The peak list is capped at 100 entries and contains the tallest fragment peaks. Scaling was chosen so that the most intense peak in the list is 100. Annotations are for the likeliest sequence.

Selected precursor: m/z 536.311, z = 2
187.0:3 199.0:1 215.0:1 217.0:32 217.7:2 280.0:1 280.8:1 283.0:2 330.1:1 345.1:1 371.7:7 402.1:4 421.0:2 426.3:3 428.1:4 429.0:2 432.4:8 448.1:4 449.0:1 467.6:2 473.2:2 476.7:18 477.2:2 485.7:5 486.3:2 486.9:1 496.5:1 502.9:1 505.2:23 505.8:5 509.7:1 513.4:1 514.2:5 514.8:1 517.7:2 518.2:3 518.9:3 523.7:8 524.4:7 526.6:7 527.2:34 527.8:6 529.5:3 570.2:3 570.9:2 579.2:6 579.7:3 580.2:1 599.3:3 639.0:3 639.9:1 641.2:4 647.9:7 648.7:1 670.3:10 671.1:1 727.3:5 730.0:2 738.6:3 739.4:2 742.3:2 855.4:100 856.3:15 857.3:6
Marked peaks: 217.0 is y2 +PT, 402.1 is y4 +GK, 371.7 is y7++ +RLA, 485.7 is y9++ +ID, 599.3 is b5, 670.3 is b6 +A, 727.3 is b7 +G, 855.4 is b8 +K, 187.0 is a2, 476.7 is b9++ or y9-H2O++, 527.2 is parent-H2O++, 671.1 is b6 isotope, 856.3 is b8 isotope
Possible identities:
1. TIDRLAGKPT, almost certain
Chemical formula: C46H82N14O15 | Theoretical neutral mass: 1070.6084 Da | Explained intensity: 58% | Observed mass: 1070.607 Da | Peptide ends: one end was not made by the enzyme

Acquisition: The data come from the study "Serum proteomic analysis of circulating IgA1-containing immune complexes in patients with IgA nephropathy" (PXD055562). Sample species: Homo sapiens. Protease: trypsin. Tandem mass spectra were obtained on LTQ Orbitrap Velos. Fragment m/z values are accurate only to about 0.5.